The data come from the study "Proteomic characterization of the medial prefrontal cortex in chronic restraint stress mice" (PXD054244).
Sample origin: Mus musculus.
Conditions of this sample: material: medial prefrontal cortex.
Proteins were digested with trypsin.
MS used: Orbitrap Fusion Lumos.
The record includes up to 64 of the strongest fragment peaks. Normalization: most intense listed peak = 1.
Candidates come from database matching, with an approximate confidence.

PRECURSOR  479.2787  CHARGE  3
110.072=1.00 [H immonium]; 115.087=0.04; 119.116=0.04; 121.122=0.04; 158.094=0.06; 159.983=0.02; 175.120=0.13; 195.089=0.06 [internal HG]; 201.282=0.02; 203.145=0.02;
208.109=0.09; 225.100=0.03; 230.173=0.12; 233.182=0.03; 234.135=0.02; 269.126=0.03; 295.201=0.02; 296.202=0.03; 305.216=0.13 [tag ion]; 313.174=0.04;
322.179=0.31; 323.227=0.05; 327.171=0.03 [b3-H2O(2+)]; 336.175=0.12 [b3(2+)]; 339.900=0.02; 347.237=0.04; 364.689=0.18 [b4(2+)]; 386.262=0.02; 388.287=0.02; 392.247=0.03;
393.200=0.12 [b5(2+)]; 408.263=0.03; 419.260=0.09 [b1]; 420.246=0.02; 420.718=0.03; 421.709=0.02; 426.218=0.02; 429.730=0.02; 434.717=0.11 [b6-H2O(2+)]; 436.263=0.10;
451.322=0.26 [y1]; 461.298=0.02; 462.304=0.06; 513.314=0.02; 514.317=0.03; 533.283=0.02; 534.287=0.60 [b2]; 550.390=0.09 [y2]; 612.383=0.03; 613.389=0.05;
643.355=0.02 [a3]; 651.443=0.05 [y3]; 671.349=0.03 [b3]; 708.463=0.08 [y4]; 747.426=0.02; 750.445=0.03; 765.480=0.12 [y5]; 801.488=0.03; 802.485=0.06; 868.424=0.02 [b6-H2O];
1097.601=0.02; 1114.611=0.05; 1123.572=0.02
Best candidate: (+304.21)-NDHGGTVK(+304.21) (high, 99%)
Elemental formula: C49[13C]14H104N14[15N]4O19 | Theoretical neutral mass: 1434.8076 Da | Error: +4.6 ppm | Cleavages seen: 7 of 7 | Source protein: Paired amphipathic helix protein Sin3a (Sin3a, Q60520) | Protein positions: 402-409 | Protein's organism: Mus musculus | Neutral mass: 1434.814 Da | Stretches of unproven order: none